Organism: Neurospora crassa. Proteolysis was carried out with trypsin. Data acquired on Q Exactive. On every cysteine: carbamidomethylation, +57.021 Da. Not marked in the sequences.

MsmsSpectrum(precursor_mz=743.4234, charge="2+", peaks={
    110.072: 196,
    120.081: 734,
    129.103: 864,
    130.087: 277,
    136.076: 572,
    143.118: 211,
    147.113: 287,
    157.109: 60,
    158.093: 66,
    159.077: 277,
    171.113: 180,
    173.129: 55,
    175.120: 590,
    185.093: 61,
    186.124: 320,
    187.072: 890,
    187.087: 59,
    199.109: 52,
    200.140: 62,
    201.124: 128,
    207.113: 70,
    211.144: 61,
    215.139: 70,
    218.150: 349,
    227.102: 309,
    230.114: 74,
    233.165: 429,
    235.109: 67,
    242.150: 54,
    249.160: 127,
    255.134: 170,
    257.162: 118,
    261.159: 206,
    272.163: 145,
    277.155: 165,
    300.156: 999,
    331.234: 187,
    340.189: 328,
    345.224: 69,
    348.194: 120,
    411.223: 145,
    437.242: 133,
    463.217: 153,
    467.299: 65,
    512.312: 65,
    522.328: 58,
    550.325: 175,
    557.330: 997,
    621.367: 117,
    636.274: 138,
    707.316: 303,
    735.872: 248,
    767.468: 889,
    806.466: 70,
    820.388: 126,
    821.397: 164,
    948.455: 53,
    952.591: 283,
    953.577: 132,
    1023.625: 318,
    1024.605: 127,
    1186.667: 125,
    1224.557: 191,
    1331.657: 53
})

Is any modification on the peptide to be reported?
None.

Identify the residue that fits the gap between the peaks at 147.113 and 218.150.
Observed 71.037, residue mass 71.037, matched to alanine (A).

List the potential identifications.
DALYAGKPLPEIAK
Probability: 0.99

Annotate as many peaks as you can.
300.16: b3+, 557.33: y5+, 187.07: b2+, 767.47: y7+, 129.10: y1-H2O+, 136.08: immonium Y, 218.15: y2+, 340.19: internal LPE, 186.12: internal GK, 1023.63: y10+, 227.10: internal PE, 147.11: y1+, 952.59: y9+, 159.08: a2+, 130.09: y1-NH3+, 331.23: y3+, 550.33: internal PLPEI, 277.16: internal LY, 463.22: b4+, 411.22: internal PEIA, 272.16: a3+, 437.24: internal PLPE, 201.12: y2-NH3+, 249.16: internal LY-CO, 348.19: internal ALY, 257.16: internal AGK, 207.11: internal YA-CO, 235.11: internal YA, 512.31: y10++, 200.14: y2-H2O+, 211.14: internal PL, 199.11: internal PE-CO